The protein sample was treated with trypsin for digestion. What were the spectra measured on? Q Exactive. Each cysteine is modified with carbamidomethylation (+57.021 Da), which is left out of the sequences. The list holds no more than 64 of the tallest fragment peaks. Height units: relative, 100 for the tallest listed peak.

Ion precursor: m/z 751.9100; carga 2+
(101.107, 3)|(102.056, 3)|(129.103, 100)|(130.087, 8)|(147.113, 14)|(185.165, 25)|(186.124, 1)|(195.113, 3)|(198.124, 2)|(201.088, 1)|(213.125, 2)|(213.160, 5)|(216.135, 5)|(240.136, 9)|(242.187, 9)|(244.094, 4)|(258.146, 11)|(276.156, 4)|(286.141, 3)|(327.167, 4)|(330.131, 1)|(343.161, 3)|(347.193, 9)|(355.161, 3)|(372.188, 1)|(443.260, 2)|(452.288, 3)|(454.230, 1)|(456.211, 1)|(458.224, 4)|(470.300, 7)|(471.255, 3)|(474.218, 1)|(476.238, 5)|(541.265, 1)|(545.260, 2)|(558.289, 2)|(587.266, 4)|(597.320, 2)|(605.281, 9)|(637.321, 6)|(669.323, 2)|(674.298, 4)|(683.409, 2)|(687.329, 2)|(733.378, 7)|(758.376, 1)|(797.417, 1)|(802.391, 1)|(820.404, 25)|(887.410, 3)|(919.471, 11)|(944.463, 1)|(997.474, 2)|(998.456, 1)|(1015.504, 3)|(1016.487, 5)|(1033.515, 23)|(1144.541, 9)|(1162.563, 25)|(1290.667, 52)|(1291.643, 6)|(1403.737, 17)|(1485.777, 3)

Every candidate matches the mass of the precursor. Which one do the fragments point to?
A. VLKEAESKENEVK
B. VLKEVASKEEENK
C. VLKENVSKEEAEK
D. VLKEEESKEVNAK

Candidate C.

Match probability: 0.99
What each peak is: imm K at 101.107, imm E at 102.056, y(1)-H2O at 129.103, y(1)-NH3 at 130.087, y(1) at 147.113, a(2) at 185.165, internal-SK-H2O at 198.124, internal-EA at 201.088, b(2) at 213.160, internal-SK at 216.135, internal-LK at 242.187, internal-EN at 244.094, y(2)-H2O at 258.146, y(2) at 276.156, internal-EEA at 330.131, internal-ENV at 343.161, y(3) at 347.193, internal-KEN at 372.188, b(4)-H2O at 452.288, y(4)-H2O at 458.224, b(4) at 470.300, internal-KENV at 471.255, internal-SKEE at 474.218, y(4) at 476.238, y(5)-H2O at 587.266, y(5) at 605.281, y(11)-NH3 2+ at 637.321, b(6) at 683.409, y(6) at 733.378, y(7)-H2O at 802.391, y(7) at 820.404, y(8) at 919.471, y(9)-H2O at 1015.504, y(9)-NH3 at 1016.487, y(9) at 1033.515, y(10)-H2O at 1144.541, y(10) at 1162.563, y(11) at 1290.667, y(12) at 1403.737